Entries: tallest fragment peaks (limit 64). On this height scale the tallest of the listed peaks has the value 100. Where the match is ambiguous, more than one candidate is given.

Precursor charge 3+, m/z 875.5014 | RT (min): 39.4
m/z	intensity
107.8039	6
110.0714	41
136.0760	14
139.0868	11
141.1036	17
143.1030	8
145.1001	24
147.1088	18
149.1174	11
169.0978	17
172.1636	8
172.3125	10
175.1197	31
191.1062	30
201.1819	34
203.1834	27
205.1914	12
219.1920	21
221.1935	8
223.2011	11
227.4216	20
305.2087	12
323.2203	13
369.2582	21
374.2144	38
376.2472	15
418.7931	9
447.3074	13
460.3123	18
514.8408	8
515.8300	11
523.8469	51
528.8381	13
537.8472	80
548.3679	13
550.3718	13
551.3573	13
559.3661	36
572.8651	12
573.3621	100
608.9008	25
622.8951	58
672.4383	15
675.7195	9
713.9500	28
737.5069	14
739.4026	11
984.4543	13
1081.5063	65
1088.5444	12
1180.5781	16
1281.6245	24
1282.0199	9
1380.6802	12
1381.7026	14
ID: (+304.21)-K(+304.21)VTHAVVTVPAYFNDAQR
Match confidence: probable
Could also be: none
PTMs: an iTRAQ 8-plex tag on the N-terminus and an iTRAQ 8-plex tag on K1 | Molecular formula: C105[13C]14H190N32[15N]2O32 | Monoisotopic mass: 2623.4696 Da | Error: +4.9 ppm | Explained intensity: 54% | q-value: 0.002 | Protein match: Endoplasmic reticulum chaperone BIP (HSPA5, A0A8C2RB60) | Neutral mass: 2623.482 Da | Order not shown by the fragments: T3-H4, A11-D15, A16-Q17
Annotated peaks: b_5++ 573.3621, b_4++ 537.8472, y_9+ 1081.5063, b_6++ 622.8951, imm H 110.0714, y_3+ 374.2144, y_1+ 175.1197, b_8-H2O++ 713.9500, y_11+ 1281.6245, b_1++ 369.2582, b_3-H2O++ 460.3123, internal PA-CO 141.1036, internal PA 169.0978, y_10+ 1180.5781, b_7++ 672.4383, b_1+ 737.5069, imm Y 136.0760, b_4-H2O++ 528.8381, y_8+ 984.4543, y_12+ 1380.6802, b_2++ 418.7931

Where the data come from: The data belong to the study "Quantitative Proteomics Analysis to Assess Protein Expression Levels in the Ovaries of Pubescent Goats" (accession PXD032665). Material from Capra hircus was analysed. Experimental condition: strain: Anhui white goat; material: ovary; itraq mix: prepubertal and pubertal ovaries. Proteolysis: trypsin. Acquisition was done on Q Exactive HF.